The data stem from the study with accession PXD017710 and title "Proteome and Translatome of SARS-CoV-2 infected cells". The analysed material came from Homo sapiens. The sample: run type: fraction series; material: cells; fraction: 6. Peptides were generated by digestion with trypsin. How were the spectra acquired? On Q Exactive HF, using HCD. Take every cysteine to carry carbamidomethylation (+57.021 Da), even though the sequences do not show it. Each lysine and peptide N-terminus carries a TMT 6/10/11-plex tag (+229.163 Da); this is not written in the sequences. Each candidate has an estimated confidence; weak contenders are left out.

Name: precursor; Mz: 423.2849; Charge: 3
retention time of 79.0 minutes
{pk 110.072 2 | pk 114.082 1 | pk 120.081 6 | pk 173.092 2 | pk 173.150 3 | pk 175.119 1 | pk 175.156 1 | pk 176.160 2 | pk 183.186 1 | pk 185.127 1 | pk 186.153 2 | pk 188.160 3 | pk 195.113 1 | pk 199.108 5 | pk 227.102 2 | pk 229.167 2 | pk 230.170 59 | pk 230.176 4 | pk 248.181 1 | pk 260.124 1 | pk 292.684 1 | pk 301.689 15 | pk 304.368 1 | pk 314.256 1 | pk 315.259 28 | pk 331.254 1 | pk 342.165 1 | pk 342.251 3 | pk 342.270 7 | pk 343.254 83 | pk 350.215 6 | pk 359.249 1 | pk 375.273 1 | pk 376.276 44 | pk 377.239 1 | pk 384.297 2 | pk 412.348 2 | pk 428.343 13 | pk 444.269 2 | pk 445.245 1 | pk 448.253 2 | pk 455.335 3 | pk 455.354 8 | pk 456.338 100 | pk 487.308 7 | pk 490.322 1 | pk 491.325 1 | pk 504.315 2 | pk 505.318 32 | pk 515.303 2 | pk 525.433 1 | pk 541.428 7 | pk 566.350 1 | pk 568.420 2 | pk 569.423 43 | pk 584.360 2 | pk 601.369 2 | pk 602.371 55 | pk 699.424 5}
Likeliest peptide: IILPPEK, probability 0.99
Modified residues: only the fixed ones
Molecular formula: C55[13C]8H108N10[15N]2O14
Theoretical neutral mass: 1266.8317 Da
Error: +0.9 ppm
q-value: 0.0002
Organism: Homo sapiens
Observed mass: 1266.833 Da
Stretches of unproven order: none
Annotated peaks:
  195.11 internal PP
  199.11 internal PE-CO
  227.10 internal PE
  230.17 cleaved tag
  292.68 y3-H2O++
  301.69 y3++
  315.26 a1
  343.25 b1
  350.22 y4++
  359.25 y1-NH3
  376.28 y1
  428.34 a2
  456.34 b2
  487.31 y2-H2O
  505.32 y2
  541.43 a3
  569.42 b3
  584.36 y3-H2O
  602.37 y3
  699.42 y4